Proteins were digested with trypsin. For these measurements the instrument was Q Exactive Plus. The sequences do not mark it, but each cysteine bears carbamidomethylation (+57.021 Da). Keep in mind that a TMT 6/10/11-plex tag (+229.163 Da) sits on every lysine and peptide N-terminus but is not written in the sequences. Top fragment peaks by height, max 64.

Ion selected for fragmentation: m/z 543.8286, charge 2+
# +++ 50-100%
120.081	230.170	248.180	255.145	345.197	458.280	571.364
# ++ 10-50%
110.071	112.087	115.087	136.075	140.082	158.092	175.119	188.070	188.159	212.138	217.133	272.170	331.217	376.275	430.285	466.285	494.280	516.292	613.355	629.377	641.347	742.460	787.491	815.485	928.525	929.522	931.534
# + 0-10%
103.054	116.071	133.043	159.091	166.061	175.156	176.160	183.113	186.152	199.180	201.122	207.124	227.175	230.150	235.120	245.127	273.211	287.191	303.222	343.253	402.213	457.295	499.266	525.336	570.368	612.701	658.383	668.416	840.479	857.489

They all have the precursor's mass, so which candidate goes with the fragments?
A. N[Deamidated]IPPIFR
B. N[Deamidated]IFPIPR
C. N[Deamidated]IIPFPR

C
b and y ion matches: 5 for A, 7 for B and 10 for C.

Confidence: high, 99%
Peak annotations: imm F = 120.081, y2-NH3 = 255.145, b3 = 571.364, whole tag = 230.170, b2 = 458.280, b1 = 345.197, y6 = 742.460, a2 = 430.285, y4 = 516.292, y1 = 175.119, y2 = 272.170, b5 = 815.485, y1-NH3 = 158.092, a5 = 787.491, imm R-NH3 = 112.087, internal PF-CO = 217.133, y5 = 629.377, y4-NH3 = 499.266, internal II-CO = 199.180, internal PF = 245.127, b4 = 668.416, internal II = 227.175, y3-NH3 = 402.213